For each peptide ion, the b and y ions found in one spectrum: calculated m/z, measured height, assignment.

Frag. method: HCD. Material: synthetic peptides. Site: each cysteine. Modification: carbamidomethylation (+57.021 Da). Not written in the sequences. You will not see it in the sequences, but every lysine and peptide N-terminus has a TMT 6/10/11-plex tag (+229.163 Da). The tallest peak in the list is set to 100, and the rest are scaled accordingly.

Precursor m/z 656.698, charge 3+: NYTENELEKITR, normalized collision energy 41
175.119 100 y1
276.167 22 y2
344.213 79 b1
373.758 26 y4(2+)
389.251 19 y3
494.821 34 y6(2+)
507.276 58 b2
608.324 49 b3
616.364 21 y8(2+)
680.885 12 y9(2+)
731.409 16 y10(2+)
737.367 59 b4
746.509 13 y4
790.422 25 b9(2+)
812.941 20 y11(2+)
851.410 50 b5
875.551 18 y5
980.452 50 b6
988.635 15 y6
1093.536 12 b7
1117.678 8 y7
1222.579 22 b8
1231.721 17 y8
1360.763 12 y9
1461.811 15 y10
1624.874 5 y11

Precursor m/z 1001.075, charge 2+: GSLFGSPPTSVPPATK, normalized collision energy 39
287.192 3 b1
374.224 15 b2
376.276 11 y1
477.323 10 y2
487.308 19 b3
548.361 7 y3
612.363 2 y10(2+)
634.376 17 b4
645.413 18 y4
691.398 22 b5
742.466 100 y5
778.430 44 b6
841.534 3 y6
875.482 2 b7
928.567 3 y7
1029.614 2 y8
1073.583 3 b9
1126.667 3 y9
1160.615 9 b10
1223.720 7 y10
1259.683 6 b11

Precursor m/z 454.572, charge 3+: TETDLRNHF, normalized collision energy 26
166.086 14 y1
303.145 2 y2
343.690 88 y5(2+)
417.188 2 y3
451.728 4 y7(2+)
460.260 7 b2
473.264 4 b6(2+)
530.285 23 b7(2+)
561.308 3 b3
573.289 2 y4
598.815 47 b8(2+)
676.335 100 b4
686.373 2 y5
902.448 1 y7